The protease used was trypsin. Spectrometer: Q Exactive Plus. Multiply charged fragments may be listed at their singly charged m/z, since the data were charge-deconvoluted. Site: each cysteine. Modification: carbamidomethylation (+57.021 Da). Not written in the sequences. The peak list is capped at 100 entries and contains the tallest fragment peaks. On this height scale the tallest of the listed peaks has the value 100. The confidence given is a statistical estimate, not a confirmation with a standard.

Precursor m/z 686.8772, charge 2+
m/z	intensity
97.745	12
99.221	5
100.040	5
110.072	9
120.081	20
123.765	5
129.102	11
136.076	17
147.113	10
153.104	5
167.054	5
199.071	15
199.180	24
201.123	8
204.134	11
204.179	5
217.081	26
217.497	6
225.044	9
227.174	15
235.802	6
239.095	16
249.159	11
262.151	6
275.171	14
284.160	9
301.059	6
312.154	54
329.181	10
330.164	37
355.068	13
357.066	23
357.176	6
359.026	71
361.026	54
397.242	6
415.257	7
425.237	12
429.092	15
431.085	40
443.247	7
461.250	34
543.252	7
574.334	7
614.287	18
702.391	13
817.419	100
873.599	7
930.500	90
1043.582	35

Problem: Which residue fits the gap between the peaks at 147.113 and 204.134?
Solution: Between the peaks lies a gap of 57.021, matching glycine (G), for which the residue mass is 57.021.

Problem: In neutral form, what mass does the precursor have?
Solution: A neutral mass of 1371.740 Da follows from (m/z − 1.00728) × 2.

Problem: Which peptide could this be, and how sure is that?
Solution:
#1 ESIILN(+0.98)GAIWAGK - near certain

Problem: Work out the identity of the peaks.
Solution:
y1: 147.11
y2: 204.13
y3: 275.17
y4: 461.25
y5: 574.33
y7: 702.39
y8: 817.42
y9: 930.50
y10: 1043.58
b2: 217.08
b3: 330.16
b4: 443.25
y1-H2O: 129.10
b2-H2O: 199.07
b3-H2O: 312.15
b4-H2O: 425.24
a4: 415.26
II-CO internal: 199.18
SI internal: 201.12
II internal: 227.17
LN(+0.98)GA internal: 357.18